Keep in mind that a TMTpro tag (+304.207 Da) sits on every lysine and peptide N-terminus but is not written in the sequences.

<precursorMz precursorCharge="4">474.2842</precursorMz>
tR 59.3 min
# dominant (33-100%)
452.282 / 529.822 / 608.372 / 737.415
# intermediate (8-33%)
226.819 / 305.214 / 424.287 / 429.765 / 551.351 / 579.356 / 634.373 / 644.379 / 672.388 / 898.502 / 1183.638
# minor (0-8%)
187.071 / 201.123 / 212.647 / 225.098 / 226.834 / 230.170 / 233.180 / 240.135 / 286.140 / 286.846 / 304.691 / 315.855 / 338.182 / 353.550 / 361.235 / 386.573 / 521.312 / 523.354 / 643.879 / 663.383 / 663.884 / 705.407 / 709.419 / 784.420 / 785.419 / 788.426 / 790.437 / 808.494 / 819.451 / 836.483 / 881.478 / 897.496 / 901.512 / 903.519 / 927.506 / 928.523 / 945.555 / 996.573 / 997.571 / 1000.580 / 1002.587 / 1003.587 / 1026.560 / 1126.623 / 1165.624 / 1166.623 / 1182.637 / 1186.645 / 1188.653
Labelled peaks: y3++ at 361.235, y4++ at 429.765, y4+++ at 286.846, y5 at 945.555, y5+++ at 315.855, y6++ at 529.822, y6+++ at 353.550, y7++ at 579.356, y7+++ at 386.573, y8++ at 643.879, y9++ at 672.388, b1 at 452.282, b2 at 551.351, b3 at 608.372, b4 at 737.415, b5 at 836.483, y5-NH3 at 928.523, y6-NH3++ at 521.312, y9-H2O++ at 663.383, a1 at 424.287, a2 at 523.354, a4 at 709.419, internal GE at 187.071, internal LS at 201.123, internal SH at 225.098, internal VGE at 286.140, internal LSH at 338.182, whole tag at 305.214, y9-H2O++ 13C at 663.884
Sequence: FVGEVLSHNKR (near certain, 99%)
Molecular formula: C73[13C]14H142N20[15N]4O22
Share of listed intensity explained: 74%
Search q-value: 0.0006
From protein: Agmatinase (speB, Q6MHV0)
Protein positions: 109-119
Organism: Bdellovibrio bacteriovorus
Order not fixed by the main ion series: N9-R11

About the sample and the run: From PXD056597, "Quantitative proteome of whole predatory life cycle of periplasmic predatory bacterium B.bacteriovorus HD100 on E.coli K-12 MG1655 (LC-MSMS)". The specimen is from Bdellovibrio bacteriovorus HD100. The proteins had been digested by trypsin. The peptides were measured on Orbitrap Fusion Lumos.